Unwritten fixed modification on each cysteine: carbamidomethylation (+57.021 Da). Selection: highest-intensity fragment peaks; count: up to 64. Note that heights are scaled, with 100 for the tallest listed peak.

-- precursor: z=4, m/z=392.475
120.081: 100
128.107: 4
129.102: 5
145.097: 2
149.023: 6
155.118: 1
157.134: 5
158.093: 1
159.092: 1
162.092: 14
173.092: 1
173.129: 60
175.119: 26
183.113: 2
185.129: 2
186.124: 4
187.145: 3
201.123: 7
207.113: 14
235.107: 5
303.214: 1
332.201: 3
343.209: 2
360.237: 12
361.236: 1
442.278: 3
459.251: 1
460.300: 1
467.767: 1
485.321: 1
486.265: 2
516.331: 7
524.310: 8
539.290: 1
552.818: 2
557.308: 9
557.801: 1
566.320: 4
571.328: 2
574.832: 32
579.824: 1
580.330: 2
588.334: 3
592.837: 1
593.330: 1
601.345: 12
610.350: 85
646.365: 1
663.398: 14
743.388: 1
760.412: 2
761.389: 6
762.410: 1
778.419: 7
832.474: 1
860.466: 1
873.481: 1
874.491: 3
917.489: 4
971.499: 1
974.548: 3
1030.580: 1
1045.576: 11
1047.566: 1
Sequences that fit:
  FSIATLRDFGVGKR | very high, 99%
Molecular formula: C71H115N21O19
Calculated monoisotopic mass: 1565.8678 Da
Protein's organism: Homo sapiens
Fragment assignments:
y1 175.119
y2 303.214
y3 360.237
y5 516.331
y6 663.398
y6^2 332.201
y7 778.419
y8^2 467.767
y9^2 524.310
y10^2 574.832
y11^2 610.350
b2 235.107
y1-NH3 158.093
y3-NH3 343.209
y4-NH3 442.278
y6-NH3 646.365
y7-H2O 760.412
y7-NH3 761.389
y8-NH3 917.489
y8-NH3^2 459.251
y9-NH3 1030.580
y10-NH3^2 566.320
y11-H2O^2 601.345
a2 207.113
internal AT-CO 145.097
internal IA-CO 157.134
internal AT 173.092
internal SI-CO 173.129
internal SI-H2O 183.113
internal IA 185.129
internal GK 186.124
internal SI 201.123
internal TLRD 486.265
imm(F) 120.081

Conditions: Sample source (organism): Homo sapiens. enzyme=trypsin. The technique used to fragment the peptides was HCD.